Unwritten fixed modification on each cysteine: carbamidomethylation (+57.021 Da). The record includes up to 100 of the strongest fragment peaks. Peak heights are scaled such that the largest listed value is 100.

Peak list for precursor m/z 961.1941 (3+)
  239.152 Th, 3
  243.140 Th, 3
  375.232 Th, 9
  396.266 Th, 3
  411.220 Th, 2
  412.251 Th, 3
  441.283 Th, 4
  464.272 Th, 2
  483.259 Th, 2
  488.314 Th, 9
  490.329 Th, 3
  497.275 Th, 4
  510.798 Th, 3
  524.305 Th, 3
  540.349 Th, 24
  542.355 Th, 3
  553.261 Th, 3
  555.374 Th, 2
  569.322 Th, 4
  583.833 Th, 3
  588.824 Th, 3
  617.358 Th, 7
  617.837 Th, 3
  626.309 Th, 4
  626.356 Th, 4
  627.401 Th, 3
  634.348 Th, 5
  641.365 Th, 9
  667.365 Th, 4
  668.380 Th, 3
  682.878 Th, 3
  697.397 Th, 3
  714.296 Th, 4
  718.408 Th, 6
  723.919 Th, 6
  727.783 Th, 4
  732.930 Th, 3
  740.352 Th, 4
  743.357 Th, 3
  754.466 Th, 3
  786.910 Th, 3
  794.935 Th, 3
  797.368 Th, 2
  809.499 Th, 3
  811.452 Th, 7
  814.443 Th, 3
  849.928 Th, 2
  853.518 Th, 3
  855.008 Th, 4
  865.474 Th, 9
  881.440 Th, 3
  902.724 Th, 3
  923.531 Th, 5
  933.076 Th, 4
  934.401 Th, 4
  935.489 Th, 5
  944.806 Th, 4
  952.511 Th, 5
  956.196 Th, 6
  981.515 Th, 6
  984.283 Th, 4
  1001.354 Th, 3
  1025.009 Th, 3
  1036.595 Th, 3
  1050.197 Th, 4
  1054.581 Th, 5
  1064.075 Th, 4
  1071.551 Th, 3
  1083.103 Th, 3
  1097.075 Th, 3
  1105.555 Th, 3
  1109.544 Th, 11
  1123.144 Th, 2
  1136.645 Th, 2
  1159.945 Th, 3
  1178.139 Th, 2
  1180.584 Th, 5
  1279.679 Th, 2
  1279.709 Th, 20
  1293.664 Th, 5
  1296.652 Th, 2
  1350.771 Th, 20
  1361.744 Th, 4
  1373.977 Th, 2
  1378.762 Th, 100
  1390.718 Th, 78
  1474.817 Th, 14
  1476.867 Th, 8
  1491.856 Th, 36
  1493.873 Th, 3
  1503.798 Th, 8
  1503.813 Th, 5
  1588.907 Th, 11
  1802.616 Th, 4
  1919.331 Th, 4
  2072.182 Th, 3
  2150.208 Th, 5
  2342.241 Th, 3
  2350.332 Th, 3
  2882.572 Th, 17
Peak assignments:
  375.232 y3 +LSR
  488.314 y4 +I
  617.358 y5 +E
  718.408 y6 +T
  865.474 y7 +F
  1109.544 y9 +ED
  1180.584 y10 +A
  1293.664 y11 +L
  1390.718 y12 +P
  1503.798 y13 +L
  2342.241 y21
  441.283 b4
  540.349 b5 +V
  809.499 b8 +PTA
  923.531 b9 +N
  1036.595 b10 +L
  1279.709 b12 +EN
  1378.762 b13 +V
  1491.856 b14 +L
  1588.907 b15 +P
  1361.744 b13-NH3
  1474.817 b14-NH3
  1350.771 a13
  411.220 internal PLAE
  626.309 internal PTANLE
Plausible peptides: {"LAQKVPTANLENVLPLAEDFTEILSR": 0.99}
PTMs: none
Precursor error: +0.3 ppm
Share of listed intensity explained: 59%
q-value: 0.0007
Protein: Vitamin D-binding protein (Gc, P21614)
Residues: 239-264
Taxon: Mus musculus
Measured neutral mass: 2880.560 Da

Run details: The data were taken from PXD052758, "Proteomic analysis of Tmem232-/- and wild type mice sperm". The sample derives from Mus musculus. Experimental condition: material: sperm from caudal epididymis; time: 8 weeks old; multiplexed genotypes: Tmem232 knockout and wild type. Proteolysis was carried out with trypsin. Acquisition was done on timsTOF Pro. These are deconvoluted peaks, so an ion of higher charge, the precursor included, can appear at its 1+ m/z.